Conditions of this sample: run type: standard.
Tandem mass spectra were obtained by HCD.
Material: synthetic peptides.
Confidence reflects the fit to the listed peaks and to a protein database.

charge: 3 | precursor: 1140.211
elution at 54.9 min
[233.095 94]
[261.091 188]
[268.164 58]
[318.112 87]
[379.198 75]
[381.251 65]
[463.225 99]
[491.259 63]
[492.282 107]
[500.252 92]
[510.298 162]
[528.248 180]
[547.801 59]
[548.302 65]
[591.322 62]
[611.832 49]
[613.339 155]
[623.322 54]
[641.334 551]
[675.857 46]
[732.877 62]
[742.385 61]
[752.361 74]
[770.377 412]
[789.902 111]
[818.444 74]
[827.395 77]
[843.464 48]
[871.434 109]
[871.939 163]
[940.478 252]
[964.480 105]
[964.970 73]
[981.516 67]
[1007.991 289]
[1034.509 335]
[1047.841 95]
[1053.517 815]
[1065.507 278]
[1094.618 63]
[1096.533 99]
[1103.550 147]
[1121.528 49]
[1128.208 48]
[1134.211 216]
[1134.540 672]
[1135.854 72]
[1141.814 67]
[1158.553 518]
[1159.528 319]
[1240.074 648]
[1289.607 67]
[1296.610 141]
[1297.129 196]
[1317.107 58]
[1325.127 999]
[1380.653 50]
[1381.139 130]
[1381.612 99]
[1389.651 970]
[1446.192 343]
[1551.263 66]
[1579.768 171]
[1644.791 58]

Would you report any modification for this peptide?
None.

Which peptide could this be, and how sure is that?
1. MEGPLLEGLYWDSWYNNQQLYNLKNSSR [0.99]

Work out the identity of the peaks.
233.095: a2+
261.091: b2+
268.164: GPL internal
318.112: b3+
381.251: GPLL internal
463.225: y4+
491.259: y8++
500.252: a5+
528.248: b5+
547.801: y9++
548.302: y9++ 13C
591.322: y5+
611.832: y10++
613.339: a6+
623.322: b6-H2O+
641.334: b6+
675.857: y11++
732.877: y12++
742.385: a7+
752.361: b7-H2O+
770.377: b7+
789.902: y13++
818.444: y7+
827.395: b8+
871.434: y14++
871.939: y14++ 13C
940.478: b9+
964.480: y15++
981.516: y8+
1007.991: y16++
1034.509: y25+++
1053.517: y26+++
1065.507: y17++
1096.533: y27+++
1103.550: b10+
1134.211: precursor-H2O+++
1134.540: precursor-NH3+++
1158.553: y18++
1240.074: y19++
1289.607: b11+
1296.610: y20++
1325.127: y21++
1380.653: y22-H2O++
1381.139: y22-NH3++
1389.651: y22++
1446.192: y23++
1551.263: y25++
1579.768: y26++